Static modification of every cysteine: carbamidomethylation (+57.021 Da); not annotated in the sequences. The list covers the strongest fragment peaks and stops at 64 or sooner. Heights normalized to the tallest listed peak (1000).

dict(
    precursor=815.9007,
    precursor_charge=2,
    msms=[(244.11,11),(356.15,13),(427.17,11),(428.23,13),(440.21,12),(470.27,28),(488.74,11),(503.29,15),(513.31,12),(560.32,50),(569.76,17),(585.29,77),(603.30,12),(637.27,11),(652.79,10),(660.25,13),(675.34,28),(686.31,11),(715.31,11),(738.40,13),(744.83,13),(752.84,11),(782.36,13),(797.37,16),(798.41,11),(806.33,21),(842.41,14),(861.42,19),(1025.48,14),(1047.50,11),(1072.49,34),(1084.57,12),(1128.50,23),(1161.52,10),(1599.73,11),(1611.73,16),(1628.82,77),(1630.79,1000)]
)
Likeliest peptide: RVVDDWANDGWGLK
Confidence in the match: 99%
PTMs: none; Molecular formula: C73H107N21O22; Calculated mass: 1629.7900 Da; Error: -1.9 ppm; Matched intensity: 74%; Backbone bonds with an ion: 7 of 13; Protein match: Calnexin (Canx, P35564); Location: 446-459; Taxon: Mus musculus; Neutral mass: 1629.787 Da; Order not shown by the fragments: R1-D4, W6-A7, W11-G12, L13-K14
Fragment assignments: 503.29 [y4] | 560.32 [y5] | 675.34 [y6] | 1161.52 [y10] | 470.27 [b4] | 585.29 [b5] | 842.41 [b7] | 1128.50 [b10] | 686.31 [b12++] | 1630.79 [precursor]

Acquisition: The origin of the sample is Mus musculus. The sample: material: sperm from caudal epididymis; time: 8 weeks old; multiplexed genotypes: Tmem232 knockout and wild type. Protease for the digest: trypsin. The instrument in this experiment was timsTOF Pro. Multiply charged fragments may be listed at their singly charged m/z, since the data were charge-deconvoluted.